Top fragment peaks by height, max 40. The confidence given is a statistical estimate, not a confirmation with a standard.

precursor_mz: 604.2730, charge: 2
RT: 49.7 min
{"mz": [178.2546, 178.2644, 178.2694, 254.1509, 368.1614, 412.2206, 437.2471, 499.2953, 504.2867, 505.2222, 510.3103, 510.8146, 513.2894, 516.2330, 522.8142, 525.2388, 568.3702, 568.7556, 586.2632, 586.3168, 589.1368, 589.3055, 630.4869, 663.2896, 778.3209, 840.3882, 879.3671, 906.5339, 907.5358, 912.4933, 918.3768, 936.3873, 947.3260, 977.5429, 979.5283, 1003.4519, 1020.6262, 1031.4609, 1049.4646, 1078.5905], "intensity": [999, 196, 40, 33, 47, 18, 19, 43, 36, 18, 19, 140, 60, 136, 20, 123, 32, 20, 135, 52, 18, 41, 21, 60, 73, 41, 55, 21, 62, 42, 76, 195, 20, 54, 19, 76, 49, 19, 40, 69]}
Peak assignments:
254.1509: b3-18
368.1614: y2
412.2206: b5-18
505.2222: y3
516.2330: y9-18^2+
525.2388: y9^2+
568.7556: y10^2+
663.2896: y5
778.3209: y6
840.3882: b9
879.3671: y7
918.3768: y8-18
936.3873: y8
1003.4519: b10
1031.4609: y9-18
1049.4646: y9
Assignment: ASLGTDGTHYW [99%]
Chemical formula: C54H74N14O18; Intensity explained: 32%; Bonds covered: 9 of 10; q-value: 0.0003; Measured neutral mass: 1206.531 Da

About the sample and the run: organism=Homo sapiens. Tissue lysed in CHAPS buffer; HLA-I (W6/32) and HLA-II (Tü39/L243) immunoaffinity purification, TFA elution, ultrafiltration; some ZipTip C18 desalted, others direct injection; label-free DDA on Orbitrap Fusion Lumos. Sample conditions: material: brain tumor tissue; clinical group: medulloblastoma; extract: HLA class I immunoprecipitation (W6/32). The peptides were not produced by a protease digestion step. Fragmentation was carried out by CID, with Orbitrap Fusion Lumos as the instrument.